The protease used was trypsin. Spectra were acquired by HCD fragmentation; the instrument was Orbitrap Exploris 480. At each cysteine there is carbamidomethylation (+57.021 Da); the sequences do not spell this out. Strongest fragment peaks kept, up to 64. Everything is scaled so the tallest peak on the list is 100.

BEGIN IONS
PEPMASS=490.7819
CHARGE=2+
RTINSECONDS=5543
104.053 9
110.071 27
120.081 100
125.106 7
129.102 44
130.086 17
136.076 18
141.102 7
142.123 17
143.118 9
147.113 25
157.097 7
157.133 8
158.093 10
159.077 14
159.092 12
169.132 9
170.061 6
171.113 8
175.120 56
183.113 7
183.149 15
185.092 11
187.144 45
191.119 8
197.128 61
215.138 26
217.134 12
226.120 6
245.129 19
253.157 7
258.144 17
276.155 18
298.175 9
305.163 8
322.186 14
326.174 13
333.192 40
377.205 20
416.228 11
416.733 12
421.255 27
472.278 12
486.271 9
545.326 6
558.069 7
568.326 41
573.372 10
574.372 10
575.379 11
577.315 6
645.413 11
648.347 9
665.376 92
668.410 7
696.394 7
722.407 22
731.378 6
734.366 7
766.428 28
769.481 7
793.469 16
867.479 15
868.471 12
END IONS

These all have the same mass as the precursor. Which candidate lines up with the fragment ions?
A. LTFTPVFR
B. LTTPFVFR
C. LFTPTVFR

Choice B (LTTPFVFR). Tally of matched b and y ions: 6 for A, 9 for B and 4 for C.

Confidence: near certain, 99%
Annotation:
175.120  y(1)
322.186  y(2)
421.255  y(3)
568.326  y(4)
665.376  y(5)
333.192  y(5)(2+)
766.428  y(6)
867.479  y(7)
215.138  b(2)
158.093  y(1)-NH3
305.163  y(2)-NH3
276.155  y(4)-NH3(2+)
648.347  y(5)-NH3
197.128  b(2)-H2O
298.175  b(3)-H2O
187.144  a(2)
217.134  int(PF-CO)
245.129  int(PF)
120.081  Imm-F